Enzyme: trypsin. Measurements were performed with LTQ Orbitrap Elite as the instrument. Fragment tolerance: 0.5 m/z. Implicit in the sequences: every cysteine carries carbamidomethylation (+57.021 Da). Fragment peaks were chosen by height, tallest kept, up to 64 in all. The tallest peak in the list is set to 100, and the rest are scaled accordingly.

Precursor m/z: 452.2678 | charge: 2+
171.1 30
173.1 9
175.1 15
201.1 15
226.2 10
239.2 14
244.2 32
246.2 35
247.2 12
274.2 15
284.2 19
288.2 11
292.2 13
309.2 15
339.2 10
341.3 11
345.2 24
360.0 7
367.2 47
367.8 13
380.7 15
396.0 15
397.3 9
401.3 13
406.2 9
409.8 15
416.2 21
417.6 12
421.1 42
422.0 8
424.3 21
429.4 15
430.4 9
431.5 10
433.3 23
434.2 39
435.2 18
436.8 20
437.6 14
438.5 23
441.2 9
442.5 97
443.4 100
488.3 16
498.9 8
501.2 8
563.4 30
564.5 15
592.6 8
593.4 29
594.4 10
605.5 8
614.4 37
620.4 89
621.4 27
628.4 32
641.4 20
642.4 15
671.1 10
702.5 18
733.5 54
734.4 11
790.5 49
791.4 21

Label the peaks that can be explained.
p-H2O(2+)	443.4
y(6)	620.4
y(7)	733.5
y(8)	790.5
y(7)(2+)	367.2
y(2)	244.2
b(2)	171.1
y(5)	563.4
y(6) 13C	621.4
y(3)	345.2
y(4)	416.2
y(8) 13C	791.4
b(3)	284.2
b(5)	488.3
y(8)(2+)	396.0
y(5) 13C	564.5
y(7) 13C	734.4
b(4)	341.3
y(2)-H2O	226.2

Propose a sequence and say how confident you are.
IGLGFATPK
Match confidence: 99%

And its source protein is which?
40S ribosomal proteins S11, putative (Tb10.70.7695, Q38CI4), residues 54 to 62 (other genes whose proteins hold it: 1).

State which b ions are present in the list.
b2, b3, b4 and b5.

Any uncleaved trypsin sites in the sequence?
No.

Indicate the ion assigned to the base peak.
The m/z 443.4 peak is p-H2O(2+), meaning the whole peptide after loss of water.